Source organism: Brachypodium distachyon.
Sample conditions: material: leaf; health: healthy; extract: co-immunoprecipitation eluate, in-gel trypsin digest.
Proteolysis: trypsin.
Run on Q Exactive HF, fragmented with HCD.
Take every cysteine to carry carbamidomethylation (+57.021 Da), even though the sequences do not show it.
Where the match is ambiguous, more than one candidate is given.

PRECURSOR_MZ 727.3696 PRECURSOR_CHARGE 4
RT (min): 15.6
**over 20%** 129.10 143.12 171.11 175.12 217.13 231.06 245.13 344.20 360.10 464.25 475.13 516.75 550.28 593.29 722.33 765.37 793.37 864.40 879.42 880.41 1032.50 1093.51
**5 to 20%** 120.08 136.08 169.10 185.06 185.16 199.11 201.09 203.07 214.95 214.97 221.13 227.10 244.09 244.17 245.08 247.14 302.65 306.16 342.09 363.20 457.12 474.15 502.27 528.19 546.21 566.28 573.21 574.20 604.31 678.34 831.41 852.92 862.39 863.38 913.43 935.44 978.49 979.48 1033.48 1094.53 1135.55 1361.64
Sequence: VAPFVPEPKEEPKAEPEPAAAEETTSR - 90%
Mods: none
Intensity explained: 38%
Backbone bonds with an ion: 12 of 26
Order taken from the database: V1-A2, P3-F4, V5-E15, P16-E17, T25-S26
Annotated peaks:
ion	m/z
imm. F	120.08
a2	143.12
b2	171.11
y1	175.12
y2-NH3	245.13
internal-PFV	344.20
y3	363.20
y4	464.25
y10^2+	516.75
b15^3+	550.28
y5	593.29
y6	722.33
y7	793.37
y23^3+	831.41
y8	864.40
y9	935.44
y10	1032.50
Probable second peptide in the scan: DDENVNSQPFMR, charge 2, m/z 726.32; its peaks: b2 231.06, y2 306.16, b3 360.10, b4 474.15, b5 573.21, y5 678.34, y6 765.37, y7 879.42, y8 978.49